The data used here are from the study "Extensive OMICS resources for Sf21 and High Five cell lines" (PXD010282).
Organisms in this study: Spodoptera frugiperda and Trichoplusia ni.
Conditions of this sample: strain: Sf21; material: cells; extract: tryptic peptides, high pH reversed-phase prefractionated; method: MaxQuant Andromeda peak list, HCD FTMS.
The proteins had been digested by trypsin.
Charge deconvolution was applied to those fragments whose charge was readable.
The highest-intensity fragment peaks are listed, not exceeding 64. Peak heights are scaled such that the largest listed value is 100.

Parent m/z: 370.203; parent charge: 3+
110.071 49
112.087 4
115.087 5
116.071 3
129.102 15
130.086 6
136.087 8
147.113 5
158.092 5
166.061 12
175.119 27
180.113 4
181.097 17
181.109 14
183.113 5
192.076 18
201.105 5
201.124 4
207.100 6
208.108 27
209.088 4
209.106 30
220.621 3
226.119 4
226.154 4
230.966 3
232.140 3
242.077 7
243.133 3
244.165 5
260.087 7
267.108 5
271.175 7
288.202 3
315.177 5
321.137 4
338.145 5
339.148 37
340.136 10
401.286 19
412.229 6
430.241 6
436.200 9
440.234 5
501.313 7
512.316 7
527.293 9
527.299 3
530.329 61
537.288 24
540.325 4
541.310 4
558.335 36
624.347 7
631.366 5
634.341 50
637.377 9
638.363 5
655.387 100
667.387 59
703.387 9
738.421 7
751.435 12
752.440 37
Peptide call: QPMPPGTRPK, probability 99%
Molecular formula: C48H81N15O13S | Share of listed intensity explained: 38% | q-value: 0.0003 | Measured neutral mass: 1107.587 Da | Residues whose order the peaks leave open: Q1-P2, T7-R8
Peaks accounted for:
  112.09 imm. R-NH3
  129.10 y(1)-H2O+
  130.09 y(1)-NH3+
  147.11 y(1)+
  208.11 b(2)-H2O+
  226.12 b(2)+
  226.15 y(2)-H2O+
  244.17 y(2)+
  315.18 int GTR
  339.15 b(3)-H2O+
  340.14 b(3)-NH3+
  412.23 int PGTR
  436.20 b(4)-H2O+
  501.31 y(4)+
  540.33 y(5)-H2O+
  541.31 y(5)-NH3+
  558.34 y(5)+
  637.38 y(6)-H2O+
  638.36 y(6)-NH3+
  655.39 y(6)+
  752.44 y(7)+